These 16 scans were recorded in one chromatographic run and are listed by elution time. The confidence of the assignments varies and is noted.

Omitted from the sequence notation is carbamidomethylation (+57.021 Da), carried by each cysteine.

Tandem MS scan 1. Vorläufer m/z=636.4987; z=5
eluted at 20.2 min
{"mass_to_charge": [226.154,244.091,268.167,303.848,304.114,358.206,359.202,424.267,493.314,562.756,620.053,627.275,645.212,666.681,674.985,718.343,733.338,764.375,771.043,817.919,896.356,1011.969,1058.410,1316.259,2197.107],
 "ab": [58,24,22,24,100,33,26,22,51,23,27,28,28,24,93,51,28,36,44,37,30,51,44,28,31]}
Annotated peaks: nothing assigned
Leading candidate: unidentified

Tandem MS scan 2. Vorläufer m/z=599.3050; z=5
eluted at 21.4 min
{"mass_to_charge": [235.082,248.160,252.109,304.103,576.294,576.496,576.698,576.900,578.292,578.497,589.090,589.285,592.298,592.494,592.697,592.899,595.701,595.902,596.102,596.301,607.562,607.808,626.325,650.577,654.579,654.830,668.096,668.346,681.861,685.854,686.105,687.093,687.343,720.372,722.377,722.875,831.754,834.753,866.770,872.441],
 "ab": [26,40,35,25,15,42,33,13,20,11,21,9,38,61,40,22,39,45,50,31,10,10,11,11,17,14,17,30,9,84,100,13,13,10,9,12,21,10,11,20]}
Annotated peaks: nothing assigned
Leading candidate: no reliable match

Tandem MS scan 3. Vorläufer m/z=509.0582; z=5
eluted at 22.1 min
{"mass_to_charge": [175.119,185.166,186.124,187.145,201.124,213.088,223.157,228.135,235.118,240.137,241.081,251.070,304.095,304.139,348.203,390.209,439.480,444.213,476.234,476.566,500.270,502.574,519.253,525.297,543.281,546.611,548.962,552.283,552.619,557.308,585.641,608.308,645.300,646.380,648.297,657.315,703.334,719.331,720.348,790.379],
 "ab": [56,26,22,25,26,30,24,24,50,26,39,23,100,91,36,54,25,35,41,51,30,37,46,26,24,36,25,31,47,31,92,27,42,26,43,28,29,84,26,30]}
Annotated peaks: 175.12: y1; 186.12: b3-H2O++; 348.20: int. PHL; 390.21: y3; 444.21: y8++; 519.25: y4; 525.30: b9++; 552.28: b14+++; 552.62: b14+++ isotope; 608.31: b16+++; 648.30: y5; 703.33: int. PPAHYH; 719.33: y6; 790.38: y7
Leading candidate: KIFSPHLEPPAHYHPAAEESQR
Confidence: 90%
Molecular formula: C115H169N33O33
Monoisotopic mass: 2540.2561 Da
Matched intensity: 36%

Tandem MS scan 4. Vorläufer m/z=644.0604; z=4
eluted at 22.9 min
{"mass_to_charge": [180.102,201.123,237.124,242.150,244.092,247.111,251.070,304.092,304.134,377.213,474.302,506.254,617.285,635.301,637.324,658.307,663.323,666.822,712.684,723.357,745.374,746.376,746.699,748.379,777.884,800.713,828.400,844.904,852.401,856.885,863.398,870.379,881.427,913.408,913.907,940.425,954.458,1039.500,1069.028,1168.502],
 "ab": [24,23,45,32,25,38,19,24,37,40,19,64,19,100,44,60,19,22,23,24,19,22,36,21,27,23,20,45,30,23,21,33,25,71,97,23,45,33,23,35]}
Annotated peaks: nothing assigned
Leading candidate: not identified

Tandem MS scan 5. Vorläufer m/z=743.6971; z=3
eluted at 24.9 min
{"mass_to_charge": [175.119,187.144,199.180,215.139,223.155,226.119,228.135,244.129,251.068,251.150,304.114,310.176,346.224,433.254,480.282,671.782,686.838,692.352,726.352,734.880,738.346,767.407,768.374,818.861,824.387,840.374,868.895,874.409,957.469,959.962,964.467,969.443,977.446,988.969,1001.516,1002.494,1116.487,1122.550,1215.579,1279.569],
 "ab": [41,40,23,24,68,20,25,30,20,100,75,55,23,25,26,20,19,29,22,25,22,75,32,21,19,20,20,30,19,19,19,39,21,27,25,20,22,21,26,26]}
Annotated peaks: nothing assigned
Leading candidate: unassigned

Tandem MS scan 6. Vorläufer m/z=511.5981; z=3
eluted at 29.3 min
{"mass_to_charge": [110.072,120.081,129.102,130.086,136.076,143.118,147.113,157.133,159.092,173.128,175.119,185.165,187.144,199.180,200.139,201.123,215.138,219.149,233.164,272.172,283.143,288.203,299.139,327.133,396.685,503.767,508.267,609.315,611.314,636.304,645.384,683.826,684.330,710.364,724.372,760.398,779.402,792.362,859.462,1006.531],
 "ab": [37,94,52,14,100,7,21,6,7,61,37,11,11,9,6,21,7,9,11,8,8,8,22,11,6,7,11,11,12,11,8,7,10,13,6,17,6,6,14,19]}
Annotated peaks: 120.08: imm. F; 136.08: imm. Y; 173.13: a2; 175.12: y1; 200.14: y3-NH3++; 201.12: b2; 299.14: int. YY-CO; 327.13: int. YY; 503.77: y8++; 760.40: y6; 859.46: y7; 1006.53: y8
Leading candidate: TVYYFVDDNLKR
Confidence: 80%
Lower-ranked matches: another sequence or form, 20%

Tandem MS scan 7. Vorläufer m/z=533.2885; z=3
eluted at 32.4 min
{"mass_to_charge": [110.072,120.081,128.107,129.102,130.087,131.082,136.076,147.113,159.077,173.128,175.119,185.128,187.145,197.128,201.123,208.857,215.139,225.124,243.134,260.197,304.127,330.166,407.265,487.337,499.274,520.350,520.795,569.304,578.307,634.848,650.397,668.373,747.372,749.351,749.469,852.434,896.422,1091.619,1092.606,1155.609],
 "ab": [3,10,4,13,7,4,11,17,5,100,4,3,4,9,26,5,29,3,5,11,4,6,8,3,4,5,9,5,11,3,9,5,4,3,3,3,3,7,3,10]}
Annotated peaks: nothing assigned
Leading candidate: unidentified

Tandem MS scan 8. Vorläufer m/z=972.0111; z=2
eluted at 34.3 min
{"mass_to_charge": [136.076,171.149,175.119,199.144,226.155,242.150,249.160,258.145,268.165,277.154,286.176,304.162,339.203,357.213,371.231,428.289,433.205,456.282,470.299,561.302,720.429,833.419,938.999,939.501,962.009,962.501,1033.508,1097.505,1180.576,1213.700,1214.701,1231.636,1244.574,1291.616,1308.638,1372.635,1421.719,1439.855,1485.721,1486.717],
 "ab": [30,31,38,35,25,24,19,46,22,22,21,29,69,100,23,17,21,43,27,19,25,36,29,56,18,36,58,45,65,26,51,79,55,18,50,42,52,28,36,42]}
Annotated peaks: 357.21: y3-NH3; 833.42: y7; 1231.64: y11
Leading candidate: QATLGAGLPISTPCTTINK
Confidence: 60%
Lower-ranked matches: another sequence or form, 40%

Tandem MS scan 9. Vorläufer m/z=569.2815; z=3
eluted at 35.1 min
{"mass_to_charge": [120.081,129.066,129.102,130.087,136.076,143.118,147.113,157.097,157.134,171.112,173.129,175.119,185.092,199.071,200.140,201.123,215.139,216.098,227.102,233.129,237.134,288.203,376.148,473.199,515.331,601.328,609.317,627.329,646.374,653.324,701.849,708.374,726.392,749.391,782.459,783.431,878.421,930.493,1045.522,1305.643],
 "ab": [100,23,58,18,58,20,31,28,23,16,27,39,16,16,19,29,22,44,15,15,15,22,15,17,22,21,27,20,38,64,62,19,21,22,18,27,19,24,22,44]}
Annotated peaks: nothing assigned
Leading candidate: not identified

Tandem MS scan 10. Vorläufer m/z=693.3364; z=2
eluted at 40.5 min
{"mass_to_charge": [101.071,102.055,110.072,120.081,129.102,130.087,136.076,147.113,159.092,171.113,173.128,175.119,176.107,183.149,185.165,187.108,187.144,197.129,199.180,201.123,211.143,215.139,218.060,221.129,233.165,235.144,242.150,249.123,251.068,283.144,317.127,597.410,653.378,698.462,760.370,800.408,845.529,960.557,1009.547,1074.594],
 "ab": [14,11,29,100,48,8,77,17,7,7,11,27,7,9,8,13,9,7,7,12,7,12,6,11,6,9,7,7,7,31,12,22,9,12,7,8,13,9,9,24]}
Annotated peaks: 120.08: imm. F; 129.10: y1-H2O; 130.09: y1-NH3; 147.11: y1; 159.09: imm. W; 218.06: b2; 317.13: b3
Leading candidate: CGVIFTNFNWK
Confidence: 40%
Lower-ranked matches: another sequence or form, 60%
Further peaks fit a co-eluting peptide: FYNDFTPILVR (2+), giving 175.12: y1; 597.41: y5; 845.53: y7; 960.56: y8; 1074.59: y9

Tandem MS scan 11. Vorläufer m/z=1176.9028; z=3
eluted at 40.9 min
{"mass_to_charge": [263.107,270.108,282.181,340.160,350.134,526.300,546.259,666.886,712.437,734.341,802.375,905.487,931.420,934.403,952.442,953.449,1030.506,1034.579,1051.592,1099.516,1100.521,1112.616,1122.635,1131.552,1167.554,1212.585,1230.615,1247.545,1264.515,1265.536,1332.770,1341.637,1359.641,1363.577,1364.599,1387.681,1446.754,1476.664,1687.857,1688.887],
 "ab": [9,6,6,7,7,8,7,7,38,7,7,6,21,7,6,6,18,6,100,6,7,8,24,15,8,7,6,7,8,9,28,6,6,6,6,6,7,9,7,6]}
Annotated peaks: 712.44: y7; 802.38: b6; 931.42: b7; 1265.54: b22-NH3++; 1363.58: b11; 1476.66: b12
Leading candidate: YFDKFTEPGDYICVEDTNPSAPNRPGQGLIK
Confidence: 60%
Lower-ranked matches: another sequence or form, 40%

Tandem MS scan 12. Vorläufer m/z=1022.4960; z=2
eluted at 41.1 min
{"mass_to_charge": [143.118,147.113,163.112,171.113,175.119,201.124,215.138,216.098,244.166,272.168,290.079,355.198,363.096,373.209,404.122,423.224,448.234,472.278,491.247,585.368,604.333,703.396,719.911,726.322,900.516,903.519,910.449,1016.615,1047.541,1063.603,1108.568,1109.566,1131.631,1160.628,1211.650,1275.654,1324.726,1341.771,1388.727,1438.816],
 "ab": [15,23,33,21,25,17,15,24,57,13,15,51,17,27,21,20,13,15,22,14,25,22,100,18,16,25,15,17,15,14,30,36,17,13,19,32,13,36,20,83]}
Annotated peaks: nothing assigned
Leading candidate: no confident match
Seems to contain ions of: SM(ox)EYMIDLM(ox)SDIIVEPK (2+), giving 147.11: y1; 244.17: y2; 373.21: y3; 472.28: y4; 1047.54: y9; 1160.63: y10; 1275.65: y11; 1388.73: y12

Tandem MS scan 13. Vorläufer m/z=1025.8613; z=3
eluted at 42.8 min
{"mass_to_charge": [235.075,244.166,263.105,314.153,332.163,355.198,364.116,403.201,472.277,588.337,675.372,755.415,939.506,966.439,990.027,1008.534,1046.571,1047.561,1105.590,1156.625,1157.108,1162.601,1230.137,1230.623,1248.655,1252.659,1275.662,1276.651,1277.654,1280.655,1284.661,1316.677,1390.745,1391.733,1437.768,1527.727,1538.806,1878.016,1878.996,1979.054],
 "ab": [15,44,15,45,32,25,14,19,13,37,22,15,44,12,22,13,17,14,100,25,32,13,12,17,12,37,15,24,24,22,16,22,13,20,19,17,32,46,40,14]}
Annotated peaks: nothing assigned
Leading candidate: no reliable match

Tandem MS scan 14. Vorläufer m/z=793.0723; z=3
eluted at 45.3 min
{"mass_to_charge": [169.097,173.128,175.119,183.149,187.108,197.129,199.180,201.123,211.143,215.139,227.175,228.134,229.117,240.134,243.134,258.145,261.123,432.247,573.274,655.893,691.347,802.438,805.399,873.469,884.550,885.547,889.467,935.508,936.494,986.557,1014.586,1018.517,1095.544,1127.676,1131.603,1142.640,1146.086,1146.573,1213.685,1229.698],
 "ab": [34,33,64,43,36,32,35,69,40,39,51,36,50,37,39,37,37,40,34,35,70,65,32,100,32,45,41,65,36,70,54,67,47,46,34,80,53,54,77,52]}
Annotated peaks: nothing assigned
Leading candidate: unknown

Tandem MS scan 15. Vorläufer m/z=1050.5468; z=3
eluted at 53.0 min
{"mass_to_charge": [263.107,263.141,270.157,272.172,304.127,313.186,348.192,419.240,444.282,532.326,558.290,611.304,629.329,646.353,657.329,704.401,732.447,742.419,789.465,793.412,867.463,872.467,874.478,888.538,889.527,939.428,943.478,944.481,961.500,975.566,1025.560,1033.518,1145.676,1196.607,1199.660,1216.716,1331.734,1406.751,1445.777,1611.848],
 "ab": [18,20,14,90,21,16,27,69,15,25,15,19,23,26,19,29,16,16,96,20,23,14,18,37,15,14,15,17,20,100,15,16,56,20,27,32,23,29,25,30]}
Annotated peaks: nothing assigned
Leading candidate: unknown

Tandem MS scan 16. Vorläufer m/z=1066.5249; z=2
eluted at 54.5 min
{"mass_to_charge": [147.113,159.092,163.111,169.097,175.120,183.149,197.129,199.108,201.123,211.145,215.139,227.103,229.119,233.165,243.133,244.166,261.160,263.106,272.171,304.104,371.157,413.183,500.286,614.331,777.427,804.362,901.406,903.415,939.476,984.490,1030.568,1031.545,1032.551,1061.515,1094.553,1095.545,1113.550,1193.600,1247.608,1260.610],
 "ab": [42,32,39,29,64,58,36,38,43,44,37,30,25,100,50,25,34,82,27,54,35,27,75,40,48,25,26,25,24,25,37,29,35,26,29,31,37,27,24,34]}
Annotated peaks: nothing assigned
Leading candidate: unidentified

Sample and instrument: This one is from Pocillopora acuta. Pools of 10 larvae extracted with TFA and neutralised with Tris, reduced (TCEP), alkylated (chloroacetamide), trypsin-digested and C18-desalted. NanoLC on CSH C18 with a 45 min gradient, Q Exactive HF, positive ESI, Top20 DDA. Experimental condition: material: whole larvae (pool of 10); time: stage 4 settler. The protease used was trypsin. Peptides were fragmented with HCD and the spectra were recorded on Q Exactive HF.